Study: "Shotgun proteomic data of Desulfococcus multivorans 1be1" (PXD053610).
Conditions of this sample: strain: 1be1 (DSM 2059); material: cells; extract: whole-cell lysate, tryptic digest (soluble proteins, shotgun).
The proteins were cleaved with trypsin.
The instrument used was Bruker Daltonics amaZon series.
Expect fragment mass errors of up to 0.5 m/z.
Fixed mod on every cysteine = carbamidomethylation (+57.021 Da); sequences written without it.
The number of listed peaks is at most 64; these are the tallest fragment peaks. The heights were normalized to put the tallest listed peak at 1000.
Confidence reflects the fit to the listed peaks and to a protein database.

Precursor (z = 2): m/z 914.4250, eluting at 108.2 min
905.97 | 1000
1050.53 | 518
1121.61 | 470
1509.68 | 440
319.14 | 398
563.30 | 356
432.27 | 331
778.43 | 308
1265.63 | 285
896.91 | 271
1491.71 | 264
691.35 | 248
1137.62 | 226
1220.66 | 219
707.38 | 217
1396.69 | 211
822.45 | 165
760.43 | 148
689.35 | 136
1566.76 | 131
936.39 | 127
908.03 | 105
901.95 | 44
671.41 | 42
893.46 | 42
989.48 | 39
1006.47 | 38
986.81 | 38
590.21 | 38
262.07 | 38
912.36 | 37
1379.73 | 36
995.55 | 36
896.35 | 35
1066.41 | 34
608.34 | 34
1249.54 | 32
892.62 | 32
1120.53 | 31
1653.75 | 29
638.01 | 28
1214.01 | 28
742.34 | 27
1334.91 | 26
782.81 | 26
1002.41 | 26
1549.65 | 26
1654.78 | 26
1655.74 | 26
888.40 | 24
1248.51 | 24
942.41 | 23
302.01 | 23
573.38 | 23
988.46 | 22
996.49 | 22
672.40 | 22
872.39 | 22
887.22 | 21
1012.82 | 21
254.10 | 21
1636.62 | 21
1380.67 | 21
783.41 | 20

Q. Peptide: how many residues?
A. 16 residues long.

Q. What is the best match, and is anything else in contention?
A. YTTEIVANNMQMLGSR (almost certain)

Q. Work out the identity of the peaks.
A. 262.07 y(2), 319.14 y(3), 432.27 y(4), 563.30 y(5), 590.21 b(5)-H2O, 608.34 b(5), 689.35 b(6)-H2O, 691.35 y(6), 707.38 b(6), 760.43 b(7)-H2O, 778.43 b(7), 822.45 y(7), 936.39 y(8), 988.46 b(9)-H2O, 989.48 b(9)-NH3, 1006.47 b(9), 1050.53 y(9), 1120.53 b(10)-NH3, 1121.61 y(10), 1137.62 b(10), 1220.66 y(11), 1248.51 b(11)-NH3, 1265.63 b(11), 1379.73 b(12)-NH3, 1380.67 b(12)-NH3 isotope, 1396.69 b(12), 1491.71 b(13)-H2O, 1509.68 b(13), 1549.65 b(14)-NH3, 1566.76 b(14), 1653.75 b(15), 1654.78 b(15) isotope